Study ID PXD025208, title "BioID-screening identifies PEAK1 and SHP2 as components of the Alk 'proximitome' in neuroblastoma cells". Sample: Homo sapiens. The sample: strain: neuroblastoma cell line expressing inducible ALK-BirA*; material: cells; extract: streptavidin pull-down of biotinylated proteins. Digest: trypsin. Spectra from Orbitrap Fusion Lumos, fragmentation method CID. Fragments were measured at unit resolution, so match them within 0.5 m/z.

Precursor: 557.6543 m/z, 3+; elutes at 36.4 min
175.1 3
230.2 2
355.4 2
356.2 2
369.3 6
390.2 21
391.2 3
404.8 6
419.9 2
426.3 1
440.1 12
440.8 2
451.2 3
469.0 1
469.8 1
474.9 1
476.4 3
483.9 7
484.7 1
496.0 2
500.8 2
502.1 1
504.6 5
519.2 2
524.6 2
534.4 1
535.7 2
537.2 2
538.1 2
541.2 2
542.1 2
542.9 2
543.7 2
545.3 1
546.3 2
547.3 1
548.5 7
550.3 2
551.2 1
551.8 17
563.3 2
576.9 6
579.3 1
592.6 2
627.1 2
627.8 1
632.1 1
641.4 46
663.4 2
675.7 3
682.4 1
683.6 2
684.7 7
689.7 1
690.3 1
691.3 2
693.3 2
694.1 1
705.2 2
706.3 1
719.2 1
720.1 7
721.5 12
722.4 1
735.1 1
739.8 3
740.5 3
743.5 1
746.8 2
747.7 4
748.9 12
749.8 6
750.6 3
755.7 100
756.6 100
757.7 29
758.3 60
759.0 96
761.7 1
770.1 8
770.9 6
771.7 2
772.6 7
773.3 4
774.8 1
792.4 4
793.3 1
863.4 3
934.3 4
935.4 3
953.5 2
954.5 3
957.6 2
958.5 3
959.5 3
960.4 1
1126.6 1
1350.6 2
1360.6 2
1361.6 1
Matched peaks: y1 +R (175.1) | y3 +SQ (390.2) | y5 +WE (705.2) | y6 +S (792.4) | y7 +A (863.4) | y8 +A (934.3) | b1^2+ +[TMTpro]-K[TMTpro] (369.3) | b2^2+ +A (404.8) | b3^2+ +A (440.1) | b4^2+ +S (483.9) | b5^2+ +W (576.9) | b6^2+ +E (641.4) | b8^2+ +SQ (748.9) | precursor-H2O^3+ (551.8) | y3 isotope (391.2) | y5 isotope (706.3) | y6 isotope (793.3) | y8 isotope (935.4)
Top hit: [TMTpro]-K[TMTpro]AASWESQR
How sure: 0.99
Mods: a TMTpro tag on the N-terminus and a TMTpro tag on K1
Molecular formula: C61[13C]14H121N17[15N]4O21
Calculated monoisotopic mass: 1669.9397 Da
Matched intensity: 22%
Bond coverage: 7 of 8
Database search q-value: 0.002
Neutral mass: 1669.941 Da